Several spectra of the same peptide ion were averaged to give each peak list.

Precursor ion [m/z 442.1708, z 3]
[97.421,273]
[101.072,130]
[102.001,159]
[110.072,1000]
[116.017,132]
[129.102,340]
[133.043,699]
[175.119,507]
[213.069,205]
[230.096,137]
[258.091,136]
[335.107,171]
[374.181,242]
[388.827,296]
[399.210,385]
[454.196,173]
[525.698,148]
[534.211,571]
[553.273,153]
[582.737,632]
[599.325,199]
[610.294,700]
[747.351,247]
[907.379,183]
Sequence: C(+57.02)PC(+57.02)C(+57.02)HGSQYR (99%)
Elemental formula: C51H77N19O17S3; Theoretical neutral mass: 1323.4907 Da; Order not shown by the fragments: S7-Y9
Fragment annotation:
mz,ion
101.072,immonium Q
110.072,immonium H
133.043,a_1
175.119,y_1
230.096,a_2
258.091,b_2
374.181,y_6(2+)
388.827,y_9(3+)
454.196,y_7(2+)
525.698,y_8-NH3(2+)
534.211,y_8(2+)
553.273,y_4
582.737,y_9(2+)
610.294,y_5
747.351,y_6
907.379,y_7

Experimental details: The sample was obtained from Escherichia coli. Peptides were fragmented with HCD.